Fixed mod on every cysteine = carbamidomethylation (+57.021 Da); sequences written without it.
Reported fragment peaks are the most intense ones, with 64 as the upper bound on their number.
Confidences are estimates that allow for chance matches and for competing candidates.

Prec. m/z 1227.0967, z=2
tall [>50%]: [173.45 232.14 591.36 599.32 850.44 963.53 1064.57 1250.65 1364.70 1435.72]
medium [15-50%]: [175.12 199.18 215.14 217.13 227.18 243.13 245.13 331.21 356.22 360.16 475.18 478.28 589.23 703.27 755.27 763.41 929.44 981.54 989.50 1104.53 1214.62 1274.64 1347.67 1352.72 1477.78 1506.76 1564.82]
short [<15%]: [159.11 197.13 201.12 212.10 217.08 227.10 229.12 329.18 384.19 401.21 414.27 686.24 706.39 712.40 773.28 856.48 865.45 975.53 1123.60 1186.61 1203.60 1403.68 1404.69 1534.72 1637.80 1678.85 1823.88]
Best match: SVPFDDNNSLNWTISGDIFVGR
Reliability: confident
Modified residues: none
Calculated monoisotopic mass: 2452.1659 Da
Precursor mass error: +5.3 ppm
From protein: Autotransporter beta-domain protein (HMPREF0397_1159, D5RD74)
Neutral mass: 2452.179 Da
Order not fixed by the main ion series: S1-N7
What each peak is: y8 850.44; y10 1064.57; y5 591.36; y12 1364.70; y11 1250.65; y9 963.53; y2 232.14; int. PFDD 475.18; y1 175.12; y4 478.28; int. PF-CO 217.13; int. PFD 360.16; y7 763.41; y13 1477.78; y3 331.21; int. PF 245.13; y14 1564.82; int. TI 215.14; int. PFDDNN 703.27; int. PFDDN 589.23; y12-NH3 1347.67; int. DI 229.12; int. VP 197.13; y15 1678.85; y6 706.39; a2 159.11; int. SL 201.12

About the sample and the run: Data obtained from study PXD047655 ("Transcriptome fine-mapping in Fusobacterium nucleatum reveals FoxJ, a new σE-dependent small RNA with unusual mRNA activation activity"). The sample was prepared from Fusobacterium nucleatum subsp. nucleatum ATCC 23726. Sample conditions: strain: ATCC 23726; material: cells; genome: NZ_CP028109.1. Enzyme: trypsin. Instrument used: Orbitrap Fusion. Fragmentation used: HCD.